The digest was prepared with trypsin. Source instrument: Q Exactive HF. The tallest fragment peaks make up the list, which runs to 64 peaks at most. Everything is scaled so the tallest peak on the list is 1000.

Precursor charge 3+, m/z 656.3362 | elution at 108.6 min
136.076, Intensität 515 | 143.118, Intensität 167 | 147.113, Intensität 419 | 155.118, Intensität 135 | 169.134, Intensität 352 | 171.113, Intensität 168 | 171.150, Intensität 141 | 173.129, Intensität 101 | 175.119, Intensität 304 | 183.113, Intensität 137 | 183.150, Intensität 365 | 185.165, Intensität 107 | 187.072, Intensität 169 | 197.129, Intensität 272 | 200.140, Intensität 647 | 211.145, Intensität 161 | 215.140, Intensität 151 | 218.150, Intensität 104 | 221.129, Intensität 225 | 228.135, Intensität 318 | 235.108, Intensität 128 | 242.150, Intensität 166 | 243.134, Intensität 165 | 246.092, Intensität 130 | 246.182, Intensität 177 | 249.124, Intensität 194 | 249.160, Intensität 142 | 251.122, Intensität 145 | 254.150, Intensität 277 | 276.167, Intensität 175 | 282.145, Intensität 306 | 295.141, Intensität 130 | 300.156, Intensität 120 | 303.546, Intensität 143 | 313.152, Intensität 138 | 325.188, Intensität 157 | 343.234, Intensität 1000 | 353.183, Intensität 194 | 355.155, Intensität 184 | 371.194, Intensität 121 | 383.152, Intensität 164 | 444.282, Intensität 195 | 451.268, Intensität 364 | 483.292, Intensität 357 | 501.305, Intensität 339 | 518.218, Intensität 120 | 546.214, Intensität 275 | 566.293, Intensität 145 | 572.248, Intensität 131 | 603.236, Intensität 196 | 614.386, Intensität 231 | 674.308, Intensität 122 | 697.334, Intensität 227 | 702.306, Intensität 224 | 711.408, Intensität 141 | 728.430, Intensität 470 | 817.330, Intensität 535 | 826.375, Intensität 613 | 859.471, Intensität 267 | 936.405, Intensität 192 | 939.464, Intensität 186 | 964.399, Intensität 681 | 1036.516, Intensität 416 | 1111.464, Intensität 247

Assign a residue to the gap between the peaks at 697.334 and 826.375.
Between the peaks lies a gap of 129.041, matching glutamate (E), for which the residue mass is 129.043.

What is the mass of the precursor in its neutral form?
First m/z − 1.00728, then × 3: 1965.987 Da.

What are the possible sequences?
EGIAVTFVNPIEMDYIR [99%]

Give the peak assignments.
175.119 y1 +R; 451.268 y3 +YI; 566.293 y4 +D; 697.334 y5 +M; 826.375 y6 +E; 939.464 y7 +I; 1036.516 y8 +P; 187.072 b2 +EG; 300.156 b3 +I; 371.194 b4 +A; 282.145 b3-18; 353.183 b4-18; 242.150 internal GIA; 325.188 internal NPI; 136.076 imm(Y)